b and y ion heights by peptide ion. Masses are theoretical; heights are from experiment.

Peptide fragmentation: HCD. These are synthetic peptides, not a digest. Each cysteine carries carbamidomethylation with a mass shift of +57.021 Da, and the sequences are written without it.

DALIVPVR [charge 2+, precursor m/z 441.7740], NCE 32
175.119 19 y1
187.071 40 b2
274.187 1 y2
300.155 34 b3
371.240 52 y3
413.239 3 b4
470.309 100 y4
583.393 98 y5
696.477 25 y6

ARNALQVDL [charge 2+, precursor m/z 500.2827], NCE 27
132.102 21 y1
247.129 59 y2
263.658 7 b5^2
327.688 31 b6^2
342.188 2 b3
346.197 9 y3
377.222 8 b7^2
413.226 11 b4
434.735 6 b8^2
474.256 3 y4
526.310 49 b5
654.368 100 b6
753.437 62 b7
868.464 45 b8

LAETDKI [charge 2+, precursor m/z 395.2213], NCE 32
132.102 13 y1
185.128 71 b2
260.197 84 y2
314.171 6 b3
338.679 1 y6^2
375.224 37 y3
476.271 52 y4
530.246 2 b5
605.314 53 y5
658.341 21 b6
676.351 100 y6

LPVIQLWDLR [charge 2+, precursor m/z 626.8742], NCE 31
175.119 12 y1
211.144 33 b2
288.203 100 y2
310.213 42 b3
403.230 14 y3
423.297 10 b4
472.272 2 y7^2
551.355 15 b5
570.332 72 y9^2
589.309 27 y4
664.439 5 b6
702.393 29 y5
830.452 57 y6
943.536 71 y7
965.545 8 b8
1042.604 41 y8
1139.657 13 y9

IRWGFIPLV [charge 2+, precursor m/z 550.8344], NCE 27
118.086 6 y1
231.170 3 y2
270.192 1 b2
328.223 51 y3
387.227 4 b6^2
435.753 26 b7^2
441.307 2 y4
492.295 2 b8^2
660.362 11 b5
773.446 100 b6
983.583 12 b8

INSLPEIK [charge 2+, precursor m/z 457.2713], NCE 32
147.113 7 y1
228.134 17 b2
260.197 30 y2
315.166 13 b3
389.239 2 y3
486.292 100 y4
599.376 8 y5
654.346 1 b6
686.408 34 y6
800.451 38 y7

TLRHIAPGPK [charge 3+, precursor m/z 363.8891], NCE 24
147.113 7 y1
199.624 16 y4^2
215.139 1 b2
235.142 2 y5^2
244.166 25 y2
254.653 18 b4^2
291.684 2 y6^2
301.187 19 y3
311.195 34 b5^2
346.714 54 b6^2
360.214 2 y7^2
371.240 8 b3
395.240 2 b7^2
398.240 100 y4
423.751 40 b8^2
438.264 15 y8^2
469.277 32 y5
472.277 1 b9^2
494.806 15 y9^2
508.299 84 b4
582.361 8 y6
621.383 9 b5
692.420 22 b6
846.494 7 b8

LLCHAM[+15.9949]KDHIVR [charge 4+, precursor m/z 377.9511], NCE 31
175.119 46 y1
227.175 6 b2
262.669 58 y4^2
274.187 58 y2
320.182 18 y5^2
374.866 39 y9^3
384.230 23 y6^2
387.271 78 y3
428.210 56 y10^3
457.747 16 y7^2
465.904 17 y11^3
493.266 44 y8^2
524.330 100 y4
561.795 51 y9^2
639.357 48 y5
641.811 15 y10^2
767.452 27 y6
914.488 7 y7
985.525 6 y8

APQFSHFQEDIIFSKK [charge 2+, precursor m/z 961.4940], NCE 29
147.113 26 y1
169.097 9 b2
275.208 50 y2
297.156 20 b3
362.240 83 y3
444.224 31 b4
509.308 94 y4
531.256 17 b5
594.259 38 b10^2
622.392 35 y5
650.801 27 b11^2
668.315 47 b6
696.370 19 y11^2
707.344 15 b12^2
739.886 28 y12^2
813.420 50 y13^2
815.383 54 b7
850.503 25 y7
877.449 52 y14^2
888.441 17 b15^2
925.975 100 y15^2
979.546 17 y8
1072.485 25 b9
1107.604 36 y9
1187.512 80 b10
1254.673 61 y10
1300.596 79 b11
1391.732 68 y11
1413.680 74 b12
1478.764 77 y12
1560.748 56 b13
1625.832 32 y13
1647.780 20 b14

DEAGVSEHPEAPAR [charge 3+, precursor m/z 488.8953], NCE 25
175.119 2 y1
245.077 40 b2
316.114 7 b3
320.674 2 y6^2
343.209 2 y3
373.135 4 b4
389.204 5 y7^2
414.246 2 y4
453.725 2 y8^2
472.204 1 b5
497.241 28 y9^2
543.289 1 y5
546.775 13 y10^2
575.286 53 y11^2
610.805 100 y12^2
640.341 19 y6
777.400 3 y7

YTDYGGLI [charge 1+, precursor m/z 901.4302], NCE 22
245.186 2 y2
265.118 4 b2
302.207 2 y3
359.229 2 y4
380.145 16 b3
522.292 15 y5
543.209 14 b4
600.230 17 b5
637.319 10 y6
657.251 23 b6
738.367 2 y7
770.336 100 b7

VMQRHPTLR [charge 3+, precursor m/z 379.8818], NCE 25
175.119 9 y1
231.116 3 b2
243.655 70 y4^2
288.203 5 y2
312.185 3 y5^2
326.671 14 b5^2
389.251 22 y3
390.235 3 y6^2
454.265 60 y7^2
486.303 36 y4
515.276 12 b4
519.785 100 y8^2
623.362 3 y5
652.335 29 b5

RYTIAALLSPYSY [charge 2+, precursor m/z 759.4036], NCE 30
182.081 22 y1
269.113 34 y2
338.692 3 b6^2
395.235 7 b7^2
432.177 7 y3
451.777 5 b8^2
495.293 8 b9^2
529.229 57 y4
534.303 5 b4
543.819 2 b10^2
605.341 7 b5
616.261 21 y5
625.351 3 b11^2
676.378 26 b6
789.462 34 b7
902.546 52 b8
989.578 100 b9
1249.694 14 b11
1336.726 2 b12